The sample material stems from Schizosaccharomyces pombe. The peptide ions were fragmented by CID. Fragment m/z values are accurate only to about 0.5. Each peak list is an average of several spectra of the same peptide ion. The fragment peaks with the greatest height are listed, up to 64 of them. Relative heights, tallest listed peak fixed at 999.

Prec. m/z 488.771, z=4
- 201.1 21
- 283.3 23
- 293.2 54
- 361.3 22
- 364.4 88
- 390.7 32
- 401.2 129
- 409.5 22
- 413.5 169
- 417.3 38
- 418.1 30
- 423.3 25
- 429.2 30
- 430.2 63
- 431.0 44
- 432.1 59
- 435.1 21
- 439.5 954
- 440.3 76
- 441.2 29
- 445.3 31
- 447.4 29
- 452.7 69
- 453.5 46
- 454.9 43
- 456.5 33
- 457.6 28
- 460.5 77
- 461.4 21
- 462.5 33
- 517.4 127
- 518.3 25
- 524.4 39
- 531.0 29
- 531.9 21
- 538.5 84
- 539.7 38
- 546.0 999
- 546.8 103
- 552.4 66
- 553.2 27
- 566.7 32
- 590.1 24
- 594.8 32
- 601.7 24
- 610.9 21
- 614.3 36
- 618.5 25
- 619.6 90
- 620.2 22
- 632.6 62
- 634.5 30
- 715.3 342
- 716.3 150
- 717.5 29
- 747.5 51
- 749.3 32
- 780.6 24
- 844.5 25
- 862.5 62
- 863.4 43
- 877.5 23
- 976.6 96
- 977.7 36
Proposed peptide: IPIVEYFGGVPPVNVSHK, 90%
Mods: none
Molecular formula: C93H142N22O24
Monoisotopic mass: 1951.0567 Da
Bond coverage: 6 of 17
Order not shown by the fragments: I1-V4, G9-V10, P11-K18
Marked peaks: 364.4 = y11 3+, 413.5 = y12 3+, 423.3 = b4, 439.5 = y8 2+, 517.4 = y10 2+, 538.5 = b10 2+, 546.0 = y11 2+, 552.4 = b5, 619.6 = y12 2+, 715.3 = b6, 716.3 = b6 isotope, 844.5 = b7-H2O, 862.5 = b7, 863.4 = b7 isotope, 877.5 = y8, 976.6 = y9 or b9